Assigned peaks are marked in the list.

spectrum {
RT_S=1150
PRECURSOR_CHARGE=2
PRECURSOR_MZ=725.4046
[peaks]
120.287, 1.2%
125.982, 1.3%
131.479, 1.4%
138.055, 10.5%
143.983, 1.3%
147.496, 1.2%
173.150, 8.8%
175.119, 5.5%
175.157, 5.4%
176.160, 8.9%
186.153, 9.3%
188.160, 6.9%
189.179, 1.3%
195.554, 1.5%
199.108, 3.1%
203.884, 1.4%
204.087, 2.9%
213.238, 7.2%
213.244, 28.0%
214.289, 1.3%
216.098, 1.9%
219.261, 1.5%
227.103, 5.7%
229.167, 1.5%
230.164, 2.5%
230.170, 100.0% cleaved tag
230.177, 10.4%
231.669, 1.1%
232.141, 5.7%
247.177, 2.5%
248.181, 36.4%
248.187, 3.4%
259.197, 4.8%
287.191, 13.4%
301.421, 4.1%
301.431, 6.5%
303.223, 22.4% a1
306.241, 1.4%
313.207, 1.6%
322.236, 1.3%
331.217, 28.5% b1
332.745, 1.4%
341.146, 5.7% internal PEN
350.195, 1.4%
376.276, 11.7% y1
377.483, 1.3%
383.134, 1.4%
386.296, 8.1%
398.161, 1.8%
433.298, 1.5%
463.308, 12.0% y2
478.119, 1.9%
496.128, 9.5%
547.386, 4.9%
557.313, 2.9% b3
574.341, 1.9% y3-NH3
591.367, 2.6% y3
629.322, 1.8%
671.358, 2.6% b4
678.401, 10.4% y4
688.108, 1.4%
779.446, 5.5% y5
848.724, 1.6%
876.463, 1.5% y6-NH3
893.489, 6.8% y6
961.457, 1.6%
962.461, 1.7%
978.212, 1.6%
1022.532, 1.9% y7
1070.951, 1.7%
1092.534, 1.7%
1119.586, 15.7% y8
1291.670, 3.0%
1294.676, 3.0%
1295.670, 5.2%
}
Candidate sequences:
1. [TMT6plex]-TPENTSQSK[TMT6plex] - confident
Formula: C55[13C]8H106N14[15N]2O22
Mass error: +4.8 ppm
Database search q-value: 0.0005
Source protein: Lysosomal-trafficking regulator (Lyst, P97412)
Position in protein: 2656-2664
Organism: Mus musculus
Stretches of unproven order: none

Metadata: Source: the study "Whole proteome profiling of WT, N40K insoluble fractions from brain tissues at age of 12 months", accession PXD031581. organism=Mus musculus. The sample: run type: fraction series; material: hippocampus; time: 12 months of age; extract: RIPA-insoluble fraction (8 M urea, 2% SDS); tmt mix: wild type and N40K transgenic; fraction: 33. The proteins underwent trypsin digestion. Recorded with HCD fragmentation (instrument: Q Exactive HF).